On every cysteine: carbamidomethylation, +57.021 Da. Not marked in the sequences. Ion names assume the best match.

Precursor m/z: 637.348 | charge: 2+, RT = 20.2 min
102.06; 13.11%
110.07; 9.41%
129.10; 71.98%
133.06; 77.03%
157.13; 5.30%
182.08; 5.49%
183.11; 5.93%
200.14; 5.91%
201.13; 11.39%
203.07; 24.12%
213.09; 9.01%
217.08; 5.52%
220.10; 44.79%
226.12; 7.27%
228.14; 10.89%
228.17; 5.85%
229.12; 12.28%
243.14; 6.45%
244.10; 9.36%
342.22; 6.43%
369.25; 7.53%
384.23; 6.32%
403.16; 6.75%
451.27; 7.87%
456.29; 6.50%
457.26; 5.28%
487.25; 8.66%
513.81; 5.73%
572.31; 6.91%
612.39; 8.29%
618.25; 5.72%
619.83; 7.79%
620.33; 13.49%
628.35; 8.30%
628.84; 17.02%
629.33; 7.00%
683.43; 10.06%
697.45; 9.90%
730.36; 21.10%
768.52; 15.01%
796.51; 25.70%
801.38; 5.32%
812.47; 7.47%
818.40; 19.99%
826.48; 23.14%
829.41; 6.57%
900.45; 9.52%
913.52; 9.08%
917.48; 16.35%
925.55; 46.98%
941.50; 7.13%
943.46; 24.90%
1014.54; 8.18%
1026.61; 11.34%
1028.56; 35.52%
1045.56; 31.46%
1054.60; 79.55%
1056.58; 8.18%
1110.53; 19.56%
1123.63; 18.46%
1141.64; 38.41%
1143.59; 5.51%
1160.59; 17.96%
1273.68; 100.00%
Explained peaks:
102.06: imm(E)
133.06: y1
201.13: a2
203.07: y2-NH3
217.08: internal ES
220.10: y2
228.17: internal KV
229.12: b2
243.14: internal LE
342.22: b6²⁺
456.29: b4
612.39: b5
628.84: p-NH3²⁺
683.43: b6
796.51: b7
801.38: y7-NH3
818.40: y7
900.45: y8-NH3
917.48: y8
925.55: b8
1026.61: a9
1028.56: y9-NH3
1054.60: b9
1123.63: b10-H2O
1141.64: b10
1143.59: y10-NH3
1160.59: y10
Best hit: LDKVRALEESN (99%)
Modified residues: none
Formula: C53H92N16O20
Explained intensity: 52%
Bonds covered: 10 of 10
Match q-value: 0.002
Species: Homo sapiens
Measured neutral mass: 1272.681 Da
Peptide ends: one end was not made by the enzyme

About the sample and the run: The sample comes from Malus domestica. Sample conditions: extract: in-gel chymotrypsin digest. Digested with chymotrypsin. The instrument in this experiment was Q Exactive.